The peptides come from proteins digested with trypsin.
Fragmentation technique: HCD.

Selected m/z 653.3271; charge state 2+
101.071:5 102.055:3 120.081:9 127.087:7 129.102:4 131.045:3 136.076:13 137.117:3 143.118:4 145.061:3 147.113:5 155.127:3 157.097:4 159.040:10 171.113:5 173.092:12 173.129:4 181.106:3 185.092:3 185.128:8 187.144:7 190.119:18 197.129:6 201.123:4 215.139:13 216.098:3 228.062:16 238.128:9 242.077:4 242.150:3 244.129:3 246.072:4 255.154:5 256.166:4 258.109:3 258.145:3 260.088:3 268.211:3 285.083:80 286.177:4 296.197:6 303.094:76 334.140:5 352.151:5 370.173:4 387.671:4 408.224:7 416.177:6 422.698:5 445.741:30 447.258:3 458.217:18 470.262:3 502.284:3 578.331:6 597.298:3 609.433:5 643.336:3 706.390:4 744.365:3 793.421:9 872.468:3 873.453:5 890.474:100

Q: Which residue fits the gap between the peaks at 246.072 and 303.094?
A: For a gap of 57.022, the match is glycine (G), with residue mass 57.021.

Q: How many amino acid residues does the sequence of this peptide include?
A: The peptide has 12 residues.

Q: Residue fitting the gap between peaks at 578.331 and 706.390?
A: Gap 128.059: glutamine (Q), residue mass 128.059.

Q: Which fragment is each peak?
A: 101.071 = Imm-Q, 120.081 = Imm-F, 129.102 = y1-H2O, 131.045 = a1, 143.118 = int GL-CO, 145.061 = int SG, 147.113 = y1, 157.097 = int PS-CO, 159.040 = b1, 171.113 = int GL, 185.092 = int PS, 216.098 = int SQ, 228.062 = b2-H2O, 246.072 = b2, 258.145 = int SGL, 285.083 = b3-H2O, 303.094 = b3, 370.173 = int PSQG, 408.224 = y3, 416.177 = b4, 445.741 = y8²⁺, 502.284 = y9²⁺, 578.331 = y5, 597.298 = int PSQGLN, 706.390 = y6, 793.421 = y7, 872.468 = y8-H2O, 873.453 = y8-NH3, 890.474 = y8

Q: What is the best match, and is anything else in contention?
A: (+43.01)-DSGLPSQGLNFK
ID confidence: 0.99
Runners-up: nothing close